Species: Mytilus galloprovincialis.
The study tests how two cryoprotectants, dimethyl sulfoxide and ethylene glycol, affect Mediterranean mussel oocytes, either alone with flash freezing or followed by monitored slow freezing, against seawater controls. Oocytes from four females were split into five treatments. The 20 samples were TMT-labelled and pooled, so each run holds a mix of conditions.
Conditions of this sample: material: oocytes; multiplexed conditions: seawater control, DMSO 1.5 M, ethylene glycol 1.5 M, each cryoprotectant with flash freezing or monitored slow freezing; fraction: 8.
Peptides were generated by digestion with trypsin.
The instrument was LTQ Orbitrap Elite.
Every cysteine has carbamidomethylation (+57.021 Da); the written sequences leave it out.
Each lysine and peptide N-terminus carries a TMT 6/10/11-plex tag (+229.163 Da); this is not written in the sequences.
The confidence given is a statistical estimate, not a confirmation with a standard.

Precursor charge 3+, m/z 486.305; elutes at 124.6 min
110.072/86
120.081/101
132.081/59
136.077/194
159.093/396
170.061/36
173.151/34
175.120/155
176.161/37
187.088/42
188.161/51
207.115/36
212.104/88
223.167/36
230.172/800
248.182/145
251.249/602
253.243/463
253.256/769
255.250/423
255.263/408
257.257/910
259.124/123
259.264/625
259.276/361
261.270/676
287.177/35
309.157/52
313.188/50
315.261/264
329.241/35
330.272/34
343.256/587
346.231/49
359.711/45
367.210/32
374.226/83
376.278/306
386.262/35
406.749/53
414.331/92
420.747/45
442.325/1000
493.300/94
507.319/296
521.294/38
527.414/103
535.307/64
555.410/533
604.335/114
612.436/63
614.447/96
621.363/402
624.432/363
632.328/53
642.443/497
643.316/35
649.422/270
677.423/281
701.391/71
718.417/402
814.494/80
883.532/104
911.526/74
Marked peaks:
| m/z | ion |
|---|---|
| 376.278 | y1+ |
| 507.319 | y2+ |
| 621.363 | y3+ |
| 718.417 | y4+ |
| 359.711 | y4++ |
| 343.256 | b1+ |
| 442.325 | b2+ |
| 555.410 | b3+ |
| 642.443 | b4+ |
| 604.335 | y3-NH3+ |
| 701.391 | y4-NH3+ |
| 624.432 | b4-H2O+ |
| 315.261 | a1+ |
| 414.331 | a2+ |
| 527.414 | a3+ |
| 614.447 | a4+ |
| 309.157 | internal PPN |
| 230.172 | cleaved tag |
ID: IVISPPNMK
Posterior probability: 99%
Other possibilities: none
Modifications: only the fixed ones
Share of listed intensity explained: 42%
Cleavages seen: 8 of 8
Organism: Mytilus galloprovincialis
Observed mass: 1455.893 Da
Order not shown by the fragments: none